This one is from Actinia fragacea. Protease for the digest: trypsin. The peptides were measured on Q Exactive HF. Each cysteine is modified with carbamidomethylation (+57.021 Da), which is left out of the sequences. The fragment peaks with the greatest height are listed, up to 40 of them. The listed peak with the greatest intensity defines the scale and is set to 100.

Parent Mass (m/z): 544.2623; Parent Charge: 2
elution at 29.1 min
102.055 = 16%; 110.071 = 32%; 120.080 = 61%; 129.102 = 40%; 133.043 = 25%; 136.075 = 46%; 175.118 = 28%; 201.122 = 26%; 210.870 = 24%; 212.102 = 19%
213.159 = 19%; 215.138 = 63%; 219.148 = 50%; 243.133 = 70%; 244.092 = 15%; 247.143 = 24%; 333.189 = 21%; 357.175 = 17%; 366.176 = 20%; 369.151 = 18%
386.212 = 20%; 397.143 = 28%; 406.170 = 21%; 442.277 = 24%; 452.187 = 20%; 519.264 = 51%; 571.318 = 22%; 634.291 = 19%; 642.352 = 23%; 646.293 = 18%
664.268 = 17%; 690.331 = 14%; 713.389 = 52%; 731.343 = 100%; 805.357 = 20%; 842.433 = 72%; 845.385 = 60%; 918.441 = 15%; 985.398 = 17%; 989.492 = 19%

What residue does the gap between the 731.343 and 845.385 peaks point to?
That is a gap of 114.042, so it matches asparagine (N) (residue mass 114.043).

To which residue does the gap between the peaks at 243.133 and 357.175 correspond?
The gap is 114.042, which matches asparagine (N), residue mass 114.043.

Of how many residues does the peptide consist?
Residue count: 9.

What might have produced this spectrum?
1. LENPDWTGR, probability 0.99

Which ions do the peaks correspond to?
102.055: immonium E
175.118: y_1
215.138: a_2
243.133: b_2
333.189: y_3
357.175: b_3
366.176: y_6^2
519.264: y_4
634.291: y_5
731.343: y_6
845.385: y_7

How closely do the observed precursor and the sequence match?
The mass error is +0.6 ppm, as the calculated m/z is 544.2620.

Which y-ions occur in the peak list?
y1, y3, y4, y5, y6 and y7.

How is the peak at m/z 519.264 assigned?
m/z: 519.264 | Ion: y_4 | Description: the last 4 residues (WTGR), charge 1+

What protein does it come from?
NECAP-like protein CG9132 (LOC116286925, A0A6P8HA62, Actinia tenebrosa), residues 37 to 45.